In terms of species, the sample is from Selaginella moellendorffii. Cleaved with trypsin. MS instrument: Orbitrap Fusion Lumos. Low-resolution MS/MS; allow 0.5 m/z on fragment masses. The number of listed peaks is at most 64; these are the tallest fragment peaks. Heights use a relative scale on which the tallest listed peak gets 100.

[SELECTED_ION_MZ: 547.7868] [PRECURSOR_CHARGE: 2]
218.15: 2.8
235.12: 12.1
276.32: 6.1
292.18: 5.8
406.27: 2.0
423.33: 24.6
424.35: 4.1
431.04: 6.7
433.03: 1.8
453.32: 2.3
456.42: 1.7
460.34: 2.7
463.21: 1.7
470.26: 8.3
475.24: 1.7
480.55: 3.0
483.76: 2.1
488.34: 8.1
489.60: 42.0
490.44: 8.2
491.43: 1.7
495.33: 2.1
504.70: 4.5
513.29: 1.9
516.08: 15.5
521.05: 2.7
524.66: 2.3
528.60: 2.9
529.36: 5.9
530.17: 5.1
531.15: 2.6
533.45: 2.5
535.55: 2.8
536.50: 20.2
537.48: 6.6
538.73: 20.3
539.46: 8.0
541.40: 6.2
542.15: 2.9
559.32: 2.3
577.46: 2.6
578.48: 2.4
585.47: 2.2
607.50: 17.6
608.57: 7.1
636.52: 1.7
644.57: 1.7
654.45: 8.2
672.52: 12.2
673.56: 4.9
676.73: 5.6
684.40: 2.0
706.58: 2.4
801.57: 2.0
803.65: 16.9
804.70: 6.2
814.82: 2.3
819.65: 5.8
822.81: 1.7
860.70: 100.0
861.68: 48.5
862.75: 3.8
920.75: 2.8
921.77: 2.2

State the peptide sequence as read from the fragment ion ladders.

Precursor (2+) at m/z 547.7868: neutral mass 1093.559 Da.

y ions read from the C-terminal end; the starting point is water plus a proton (19.018):
y2 276.32: +257.30 = a gap that could be A + W, or E + K/Q, or R + T
y3 423.33: +147.01 = F
y4 536.50: +113.17 = L/I
y5 607.50: +71.00 = A
y6 706.58: +99.08 = V
y7 803.65: +97.07 = P
y8 860.70: +57.05 = G
Remainder from the last y ion to MH+: 233.87 = a gap of unknown composition

The b series is read from the N-terminus and starts from a proton (1.007):
b ion 235.12: +234.11 = a gap of unknown composition
b ion 292.18: +57.06 = G
b ion 488.34: +196.16 = a gap that could be P + V
b ion 559.32: +70.98 = A
b ion 672.52: +113.20 = L/I
b ion 819.65: +147.13 = F
How far from the last b ion to MH+ minus water? 256.91 = a gap that could be A + W, or E + K/Q, or R + T

These steps get as far as [234.11]GPVALF[257.30], leaving the gaps open. Any L could be I.

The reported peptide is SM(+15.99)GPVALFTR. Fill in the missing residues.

The gap of 234.11 is SM(+15.99), calculated 234.067.
The gap of 257.30 is TR, calculated 257.149.
Its calculated mass is 1093.559 Da, and the precursor gives 1093.559.

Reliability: almost certain
Annotated peaks: 235.12: b2, 276.32: y2, 292.18: b3, 423.33: y3, 424.35: y3 13C, 460.34: a5, 470.26: b5-H2O, 488.34: b5, 536.50: y4, 537.48: y4 13C, 538.73: p-H2O++, 541.40: b6-H2O, 559.32: b6, 607.50: y5, 608.57: y5 13C, 654.45: b7-H2O, 672.52: b7, 673.56: b7 13C, 706.58: y6, 801.57: b8-H2O, 803.65: y7, 804.70: y7 13C, 819.65: b8, 860.70: y8, 861.68: y8 13C